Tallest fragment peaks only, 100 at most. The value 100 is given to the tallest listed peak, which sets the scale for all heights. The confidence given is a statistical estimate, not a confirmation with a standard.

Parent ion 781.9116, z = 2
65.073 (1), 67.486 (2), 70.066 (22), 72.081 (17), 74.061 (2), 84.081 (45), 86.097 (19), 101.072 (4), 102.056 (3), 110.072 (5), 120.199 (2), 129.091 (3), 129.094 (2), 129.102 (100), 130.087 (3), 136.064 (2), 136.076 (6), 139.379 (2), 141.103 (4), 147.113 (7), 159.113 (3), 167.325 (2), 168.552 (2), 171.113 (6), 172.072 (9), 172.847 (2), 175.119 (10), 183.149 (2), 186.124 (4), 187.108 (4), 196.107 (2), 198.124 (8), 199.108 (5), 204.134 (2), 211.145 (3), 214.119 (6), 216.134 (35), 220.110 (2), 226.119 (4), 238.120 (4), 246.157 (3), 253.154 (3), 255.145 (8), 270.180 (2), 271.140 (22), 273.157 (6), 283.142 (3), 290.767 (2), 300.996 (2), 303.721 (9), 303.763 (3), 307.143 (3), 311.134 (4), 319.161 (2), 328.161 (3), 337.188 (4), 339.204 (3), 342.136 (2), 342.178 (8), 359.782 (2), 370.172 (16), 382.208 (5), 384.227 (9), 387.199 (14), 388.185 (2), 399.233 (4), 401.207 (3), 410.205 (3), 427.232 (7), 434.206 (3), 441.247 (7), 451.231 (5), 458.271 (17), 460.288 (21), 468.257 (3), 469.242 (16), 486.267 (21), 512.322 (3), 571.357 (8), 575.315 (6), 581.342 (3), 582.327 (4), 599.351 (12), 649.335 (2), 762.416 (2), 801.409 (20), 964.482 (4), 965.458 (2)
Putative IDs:
1) SKGNVIYPEDLTAR - near certain
Elemental formula: C68H111N19O23
Mass error: -0.9 ppm
Explained intensity: 61%
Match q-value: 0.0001
Protein: Methionine--tRNA ligase (metG, A0A3F3HG39)
Protein's organism: Fructobacillus tropaeoli
Precursor neutral mass: 1561.809 Da
Identified fragments:
m/z 175.119: y1
m/z 246.157: y2
m/z 460.288: y4
m/z 575.315: y5
m/z 801.409: y7
m/z 401.207: y7 2+
m/z 964.482: y8
m/z 216.134: b2
m/z 273.157: b3
m/z 387.199: b4
m/z 486.267: b5
m/z 599.351: b6
m/z 762.416: b7
m/z 198.124: b2-H2O
m/z 199.108: b2-NH3
m/z 255.145: b3-H2O
m/z 370.172: b4-NH3
m/z 468.257: b5-H2O
m/z 469.242: b5-NH3
m/z 581.342: b6-H2O
m/z 582.327: b6-NH3
m/z 458.271: a5
m/z 571.357: a6
m/z 172.072: internal GN
m/z 186.124: internal KG
m/z 214.119: internal NV
m/z 271.140: internal GNV
m/z 384.227: internal GNVI
m/z 399.233: internal KGNV
m/z 70.066: imm(P)
m/z 72.081: imm(V)
m/z 74.061: imm(T)
m/z 84.081: imm(K-NH3)
m/z 86.097: imm(L/I)
m/z 102.056: imm(E)
m/z 136.076: imm(Y)

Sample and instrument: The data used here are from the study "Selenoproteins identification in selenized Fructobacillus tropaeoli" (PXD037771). This one is from Fructobacillus tropaeoli. Conditions of this sample: strain: CRL 2034; material: cell-free extract; medium: MRSf; time: 24 h growth; extract: size-exclusion chromatography selenium peak fraction, trypsin digest. The protease here was trypsin. These are HCD spectra acquired on Q Exactive HF.